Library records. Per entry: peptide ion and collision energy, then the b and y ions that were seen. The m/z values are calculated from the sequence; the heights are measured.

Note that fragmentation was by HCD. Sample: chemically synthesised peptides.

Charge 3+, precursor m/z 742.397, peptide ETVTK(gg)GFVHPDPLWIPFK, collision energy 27
147.113 = 140 = y1 / 231.098 = 170 = b2 / 294.181 = 50 = y2
330.166 = 50 = b3 / 391.234 = 790 = y3 / 431.214 = 40 = b4
450.771 = 70 = y7^2 / 504.318 = 110 = y4 / 556.811 = 200 = y9^2
625.340 = 160 = y10^2 / 663.328 = 50 = b11^2 / 673.352 = 80 = b5
674.874 = 50 = y11^2 / 748.408 = 110 = y12^2 / 776.919 = 940 = y13^2
861.436 = 80 = b14^2 / 897.988 = 490 = y14^2 / 900.534 = 450 = y7
917.978 = 50 = b15^2 / 948.512 = 1000 = y15^2 / 998.046 = 400 = y16^2
1015.561 = 50 = y8 / 1048.570 = 50 = y17^2 / 1112.614 = 430 = y9

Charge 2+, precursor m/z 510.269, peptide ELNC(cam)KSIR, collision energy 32
175.119 = 300 = y1 / 243.134 = 160 = b2 / 288.203 = 130 = y2
332.184 = 310 = y5^2 / 357.177 = 50 = b3 / 375.235 = 710 = y3
389.205 = 710 = y6^2 / 445.747 = 370 = y7^2 / 503.330 = 540 = y4
517.208 = 10 = b4 / 663.361 = 590 = y5 / 777.404 = 1000 = y6
890.488 = 20 = y7

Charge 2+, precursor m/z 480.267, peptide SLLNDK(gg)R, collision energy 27
175.119 = 40 = y1 / 201.123 = 510 = b2 / 314.207 = 70 = b3
323.667 = 10 = y4^2 / 380.209 = 360 = y5^2 / 417.257 = 230 = y2
428.250 = 20 = b4 / 436.751 = 60 = y6^2 / 532.284 = 160 = y3
543.277 = 20 = b5 / 646.327 = 770 = y4 / 759.411 = 1000 = y5

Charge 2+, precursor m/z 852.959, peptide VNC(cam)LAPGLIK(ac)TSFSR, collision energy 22
214.119 = 10 = b2 / 262.151 = 10 = y2 / 374.149 = 110 = b3
487.233 = 80 = b4 / 496.251 = 20 = y4 / 558.270 = 340 = b5
574.327 = 70 = y10^2 / 597.299 = 40 = y5 / 609.846 = 40 = y11^2
746.403 = 80 = y13^2 / 767.405 = 70 = y6 / 803.424 = 20 = y14^2
825.429 = 30 = b8 / 880.489 = 60 = y7 / 938.513 = 30 = b9
1050.594 = 20 = y9 / 1108.618 = 20 = b10 / 1147.647 = 1000 = y10
1209.666 = 10 = b11 / 1218.684 = 210 = y11 / 1331.768 = 50 = y12

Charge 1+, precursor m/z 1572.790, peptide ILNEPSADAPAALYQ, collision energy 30
147.076 = 100 = y1 / 227.175 = 50 = b2 / 310.140 = 180 = y2
341.218 = 130 = b3 / 423.224 = 90 = y3 / 470.261 = 150 = b4
662.351 = 1000 = y6 / 725.383 = 80 = b7 / 733.388 = 230 = y7
840.410 = 110 = b8 / 911.447 = 300 = b9 / 1103.537 = 260 = y11
1150.574 = 140 = b12 / 1263.658 = 80 = b13